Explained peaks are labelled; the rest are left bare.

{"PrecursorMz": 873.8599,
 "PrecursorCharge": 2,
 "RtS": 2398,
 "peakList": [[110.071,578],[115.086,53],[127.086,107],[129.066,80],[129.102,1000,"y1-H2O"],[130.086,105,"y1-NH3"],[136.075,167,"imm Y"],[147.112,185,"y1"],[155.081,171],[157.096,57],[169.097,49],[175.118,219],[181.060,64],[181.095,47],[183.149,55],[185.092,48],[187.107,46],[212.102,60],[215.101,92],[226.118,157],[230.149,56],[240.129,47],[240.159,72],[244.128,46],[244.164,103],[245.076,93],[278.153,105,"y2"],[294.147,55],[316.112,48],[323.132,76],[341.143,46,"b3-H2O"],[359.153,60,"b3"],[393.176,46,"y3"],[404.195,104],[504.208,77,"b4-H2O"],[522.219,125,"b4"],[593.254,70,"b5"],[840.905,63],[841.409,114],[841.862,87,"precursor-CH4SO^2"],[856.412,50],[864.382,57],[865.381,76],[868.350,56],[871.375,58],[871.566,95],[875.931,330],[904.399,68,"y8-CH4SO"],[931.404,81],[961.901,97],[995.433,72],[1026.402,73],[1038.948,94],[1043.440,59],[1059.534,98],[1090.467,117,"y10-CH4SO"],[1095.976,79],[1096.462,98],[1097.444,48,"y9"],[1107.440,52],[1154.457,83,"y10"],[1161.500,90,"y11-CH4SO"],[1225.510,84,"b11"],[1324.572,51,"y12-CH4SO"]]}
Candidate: N(+0.98)DKYAGEEGM(+15.99)IEDMK - tentative; or N(+0.98)DKYAGEEGMIEDM(+15.99)K - speculative
The peaks do not settle the modification site.
Protein match: Protein polybromo-1 (PBRM1, Q86U86)
Residues: 577-591
Taxon: Homo sapiens
Observed mass: 1745.705 Da

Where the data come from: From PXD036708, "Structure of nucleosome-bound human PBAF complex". In terms of species, the sample is from Homo sapiens. Experimental condition: strain: Expi293F; material: purified recombinant PBAF complex bound to acetylated nucleosome; treatment: DSS cross-linking with ADP-BeF3. Proteins were subjected to digestion with trypsin. The spectra come from Q Exactive, and fragmentation was by HCD.